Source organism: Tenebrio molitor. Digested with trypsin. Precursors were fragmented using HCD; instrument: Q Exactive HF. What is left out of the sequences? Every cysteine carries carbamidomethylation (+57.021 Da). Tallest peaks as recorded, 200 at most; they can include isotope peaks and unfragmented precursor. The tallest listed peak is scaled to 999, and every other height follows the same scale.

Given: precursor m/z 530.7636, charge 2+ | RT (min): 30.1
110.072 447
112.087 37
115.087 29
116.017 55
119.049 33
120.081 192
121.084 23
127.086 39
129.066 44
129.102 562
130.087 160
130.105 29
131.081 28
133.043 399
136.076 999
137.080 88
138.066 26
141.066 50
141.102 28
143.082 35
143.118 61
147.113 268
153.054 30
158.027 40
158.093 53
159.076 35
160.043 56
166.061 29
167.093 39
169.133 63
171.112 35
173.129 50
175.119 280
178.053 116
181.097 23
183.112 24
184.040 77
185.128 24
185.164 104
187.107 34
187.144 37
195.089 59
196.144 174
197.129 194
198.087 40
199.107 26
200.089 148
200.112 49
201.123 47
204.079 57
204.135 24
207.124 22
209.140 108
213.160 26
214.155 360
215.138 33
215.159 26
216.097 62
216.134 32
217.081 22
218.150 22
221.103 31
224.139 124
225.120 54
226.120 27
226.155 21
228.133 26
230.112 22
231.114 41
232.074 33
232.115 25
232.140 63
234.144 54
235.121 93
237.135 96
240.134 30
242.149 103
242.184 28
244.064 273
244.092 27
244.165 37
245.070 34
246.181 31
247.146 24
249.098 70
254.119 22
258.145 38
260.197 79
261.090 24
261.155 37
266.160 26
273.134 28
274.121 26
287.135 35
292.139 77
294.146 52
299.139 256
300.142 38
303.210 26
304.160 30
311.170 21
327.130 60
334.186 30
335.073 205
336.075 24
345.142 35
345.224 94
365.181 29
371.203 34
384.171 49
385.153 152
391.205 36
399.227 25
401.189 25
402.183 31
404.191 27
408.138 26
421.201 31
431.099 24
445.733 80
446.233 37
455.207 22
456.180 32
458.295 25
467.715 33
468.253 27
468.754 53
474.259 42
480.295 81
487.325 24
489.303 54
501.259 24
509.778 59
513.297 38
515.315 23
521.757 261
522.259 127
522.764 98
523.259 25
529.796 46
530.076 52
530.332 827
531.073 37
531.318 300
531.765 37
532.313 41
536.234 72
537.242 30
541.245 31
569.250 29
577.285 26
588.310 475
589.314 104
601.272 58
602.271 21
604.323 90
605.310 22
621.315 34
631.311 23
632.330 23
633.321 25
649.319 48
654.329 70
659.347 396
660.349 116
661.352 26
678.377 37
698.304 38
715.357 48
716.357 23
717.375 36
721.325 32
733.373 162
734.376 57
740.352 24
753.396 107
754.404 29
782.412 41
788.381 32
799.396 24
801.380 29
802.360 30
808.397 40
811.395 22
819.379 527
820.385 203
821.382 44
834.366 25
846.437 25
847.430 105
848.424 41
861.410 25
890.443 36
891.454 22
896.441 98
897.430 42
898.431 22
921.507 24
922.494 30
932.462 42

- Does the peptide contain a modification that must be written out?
  None.

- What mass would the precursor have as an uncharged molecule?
  1059.513 Da = 2 × (m/z − 1.00728).

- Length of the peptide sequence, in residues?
  Residues: 10.

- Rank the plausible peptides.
  QLCAGGELGR (99%)

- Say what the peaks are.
  819.38 [y8], 588.31 [y6], 133.04 [imm(C(cam))], 659.35 [y7], 214.16 [a2], 175.12 [y1], 521.76 [p-18^2+], 820.39 [y8 13C], 385.15 [b3-17], 522.26 [p-18^2+ 13C], 224.14 [b2-18], 660.35 [y7 13C], 589.31 [y6 13C], 242.15 [b2], 522.76 [p-18^2+ 13C2], 345.22 [y3], 232.14 [y2], 225.12 [b2-17], 158.09 [y1-17], 384.17 [b3-18], 821.38 [y8 13C2], 932.46 [y9], 112.09 [imm(R-17)], 402.18 [b3], 569.25 [b6-18], 244.09 [int. GGE], 215.16 [a2 13C], 661.35 [y7 13C2], 401.19 [y8-18^2+], 455.21 [b4-18]
Probably co-isolated: YYEDTQLK, charge 2, m/z 530.25; its peaks: 147.11 [y1], 260.20 [y2], 456.18 [b3], 489.30 [y4], 733.37 [y6], 896.44 [y7]